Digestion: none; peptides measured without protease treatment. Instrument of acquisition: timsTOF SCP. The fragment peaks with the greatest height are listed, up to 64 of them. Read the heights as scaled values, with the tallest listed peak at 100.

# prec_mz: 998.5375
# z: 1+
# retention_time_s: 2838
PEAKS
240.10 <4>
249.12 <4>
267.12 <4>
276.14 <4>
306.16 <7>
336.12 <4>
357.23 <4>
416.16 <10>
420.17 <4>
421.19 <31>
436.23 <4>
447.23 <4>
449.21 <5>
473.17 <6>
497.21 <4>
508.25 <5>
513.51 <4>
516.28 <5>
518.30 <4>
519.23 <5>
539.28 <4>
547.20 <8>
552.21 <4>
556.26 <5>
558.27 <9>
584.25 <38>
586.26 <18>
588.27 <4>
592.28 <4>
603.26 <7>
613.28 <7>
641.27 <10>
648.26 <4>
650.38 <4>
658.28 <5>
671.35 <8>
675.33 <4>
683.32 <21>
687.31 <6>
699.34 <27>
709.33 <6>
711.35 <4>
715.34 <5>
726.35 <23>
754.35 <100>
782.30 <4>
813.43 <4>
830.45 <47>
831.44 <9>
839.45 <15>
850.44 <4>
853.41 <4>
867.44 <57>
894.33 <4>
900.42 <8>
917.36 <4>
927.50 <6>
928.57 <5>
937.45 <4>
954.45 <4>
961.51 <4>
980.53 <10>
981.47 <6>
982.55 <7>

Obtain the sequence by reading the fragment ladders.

The uncharged mass of the precursor at m/z 998.5375 (1+) is 997.530 Da.

Starting from a proton (1.007), the b series reads from the N-terminus:
b ion 306.16: +305.15 = an open gap
b ion 421.19: +115.03 = D
b ion 584.25: +163.06 = Y
b ion 641.27: +57.02 = G
b ion 754.35: +113.08 = L/I
b ion 867.44: +113.09 = L/I
Remainder from the last b ion to MH+ minus water: 113.09 = L/I

Partial sequence: {305.15}DYGLLL. I and L are not distinguished.

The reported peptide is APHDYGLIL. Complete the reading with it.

305.15 = APH (calculated 305.149)
Whole peptide: calculated 997.523 Da, measured 997.530.

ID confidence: almost certain
Peaks accounted for:
  830.45 y(7)
  927.50 y(8)
  306.16 b(3)
  421.19 b(4)
  584.25 b(5)
  641.27 b(6)
  754.35 b(7)
  867.44 b(8)
  556.26 a(5)
  613.28 a(6)
  726.35 a(7)
  839.45 a(8)
  980.53 precursor-H2O
  336.12 internal DYG
  416.16 internal HDY
  449.21 internal DYGL
  473.17 internal HDYG
  683.32 internal PHDYGL
  831.44 y(7) isotope